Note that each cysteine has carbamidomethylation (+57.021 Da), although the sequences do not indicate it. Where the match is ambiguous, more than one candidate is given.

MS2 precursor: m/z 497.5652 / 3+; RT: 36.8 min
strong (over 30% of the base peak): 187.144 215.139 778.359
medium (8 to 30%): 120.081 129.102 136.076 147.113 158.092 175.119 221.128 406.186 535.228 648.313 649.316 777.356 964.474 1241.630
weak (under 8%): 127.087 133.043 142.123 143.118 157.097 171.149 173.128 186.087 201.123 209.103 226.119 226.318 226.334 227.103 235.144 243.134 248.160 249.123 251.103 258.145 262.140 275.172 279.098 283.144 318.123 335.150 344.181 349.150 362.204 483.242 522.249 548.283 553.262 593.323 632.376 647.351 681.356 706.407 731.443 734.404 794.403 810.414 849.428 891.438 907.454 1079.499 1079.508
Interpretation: TFYDGPEKNYEK
Match probability: 99%
Backbone bonds with an ion: 7 of 11; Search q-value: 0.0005; Organism: Rattus norvegicus
Ion assignments: imm(F) at 120.081, y1-H2O at 129.102, imm(Y) at 136.076, y1 at 147.113, a2 at 221.128, b2 at 249.123, y2-H2O at 258.145, y4 at 553.262, y5 at 681.356, y7 at 907.454, y8 at 964.474, y9 at 1079.499
Probably mixed in: TLEIEACR [z=2] - y1 at 175.119, b2 at 215.139, y2 at 335.150, b3 at 344.181, y3 at 406.186, y4 at 535.228, y5 at 648.313, y6 at 777.356

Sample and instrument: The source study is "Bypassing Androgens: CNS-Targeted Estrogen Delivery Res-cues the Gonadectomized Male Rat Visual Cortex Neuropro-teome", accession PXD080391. Sample organism: Rattus norvegicus. The sample: strain: Brown Norway; material: visual cortex; treatment: orchiectomy. The sample was digested using trypsin. Tandem mass spectra were obtained on Orbitrap Exploris 480.